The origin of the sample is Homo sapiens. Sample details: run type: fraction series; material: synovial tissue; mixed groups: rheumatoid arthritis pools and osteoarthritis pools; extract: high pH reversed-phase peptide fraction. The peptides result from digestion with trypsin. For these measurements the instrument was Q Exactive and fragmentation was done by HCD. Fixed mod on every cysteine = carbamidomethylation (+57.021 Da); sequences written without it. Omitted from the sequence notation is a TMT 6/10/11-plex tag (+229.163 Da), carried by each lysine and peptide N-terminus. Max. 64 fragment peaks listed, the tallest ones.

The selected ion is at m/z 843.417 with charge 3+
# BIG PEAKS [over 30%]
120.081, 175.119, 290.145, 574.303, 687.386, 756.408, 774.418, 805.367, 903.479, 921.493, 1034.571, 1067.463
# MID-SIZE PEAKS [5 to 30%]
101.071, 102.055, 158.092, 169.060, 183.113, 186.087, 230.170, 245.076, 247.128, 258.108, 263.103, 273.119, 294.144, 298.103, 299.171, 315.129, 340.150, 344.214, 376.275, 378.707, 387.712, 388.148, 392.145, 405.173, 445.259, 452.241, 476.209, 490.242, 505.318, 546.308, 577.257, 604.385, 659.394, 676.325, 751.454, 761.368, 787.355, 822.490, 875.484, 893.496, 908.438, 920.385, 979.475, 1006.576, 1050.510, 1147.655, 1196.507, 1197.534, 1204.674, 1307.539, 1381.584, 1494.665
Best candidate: NTEISFILGQEFDEVTADDR (0.99)
Chemical formula: C107[13C]4H171N26[15N]O40
Calculated mass: 2527.2281 Da
Backbone bonds with an ion: 18 of 19
Protein match: Fatty acid-binding protein, adipocyte (FABP4, P15090)
Location: 60-79
Observed mass: 2527.229 Da
Order taken from the database: F12-D13
Labelled peaks: immonium Q 101.071; immonium E 102.055; immonium F 120.081; y1-NH3 158.092; y1 175.119; int. GQ 186.087; whole tag 230.170; int. DE 245.076; int. QE 258.108; int. FD 263.103; y2-NH3 273.119; y2 290.145; int. LGQ 299.171; int. GQE 315.129; b1 344.214; y3-NH3 388.148; int. EFD 392.145; y3 405.173; b2 445.259; y4 476.209; a3 546.308; b3 574.303; y5 577.257; a4 659.394; y6 676.325; b4 687.386; b5-H2O 756.408; b5 774.418; y7-H2O 787.355; y7 805.367; a6 893.496; b6-H2O 903.479; b6 921.493; a7 1006.576; b7 1034.571; y9 1067.463; b8 1147.655; y10 1196.507; b9 1204.674; y11-NH3 1307.539; y12 1381.584; y13 1494.665